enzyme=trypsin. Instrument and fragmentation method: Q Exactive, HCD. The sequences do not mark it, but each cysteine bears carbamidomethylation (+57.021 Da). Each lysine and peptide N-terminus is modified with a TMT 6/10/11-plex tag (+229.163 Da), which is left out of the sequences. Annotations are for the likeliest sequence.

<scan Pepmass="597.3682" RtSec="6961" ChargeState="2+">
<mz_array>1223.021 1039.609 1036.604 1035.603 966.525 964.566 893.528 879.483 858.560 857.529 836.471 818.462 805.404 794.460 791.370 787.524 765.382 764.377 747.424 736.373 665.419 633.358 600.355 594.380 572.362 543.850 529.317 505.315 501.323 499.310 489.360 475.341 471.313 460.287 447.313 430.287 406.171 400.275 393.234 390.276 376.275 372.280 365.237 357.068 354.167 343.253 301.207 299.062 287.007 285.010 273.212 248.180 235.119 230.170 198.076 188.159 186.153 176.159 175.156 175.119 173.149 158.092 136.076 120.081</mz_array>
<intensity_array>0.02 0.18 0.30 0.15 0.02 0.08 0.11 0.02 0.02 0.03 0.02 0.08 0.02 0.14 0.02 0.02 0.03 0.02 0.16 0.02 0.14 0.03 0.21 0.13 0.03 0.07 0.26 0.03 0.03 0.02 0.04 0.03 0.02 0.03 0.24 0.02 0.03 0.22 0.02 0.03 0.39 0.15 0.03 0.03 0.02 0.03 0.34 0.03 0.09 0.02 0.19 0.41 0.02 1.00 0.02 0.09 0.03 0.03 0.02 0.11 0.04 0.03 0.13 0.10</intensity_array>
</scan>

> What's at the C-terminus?
Lysine, symbol K.

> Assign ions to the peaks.
y1 = 376.275 | y2 = 447.313 | y3 = 594.380 | y4 = 665.419 | y5 = 794.460 | y6 = 893.528 | b1 = 301.207 | b2 = 400.275 | b3 = 529.317 | b4 = 600.355 | b5 = 747.424 | b6 = 818.462 | y2-NH3 = 430.287 | a1 = 273.212 | a2 = 372.280 | a3 = 501.323 | a4 = 572.362 | imm(F) = 120.081 | cleaved tag = 230.170

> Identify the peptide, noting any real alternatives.
AVEAFAK
P(correct): 0.99

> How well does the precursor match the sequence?
The theoretical value, m/z 597.3684, yields a relative error of -0.3 ppm.

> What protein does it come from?
SH3 domain-containing YSC84-like protein 1 (SH3YL1, Q96HL8), residues 110 to 116; it is shared, with other genes numbering 1.

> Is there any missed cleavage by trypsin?
No site was missed.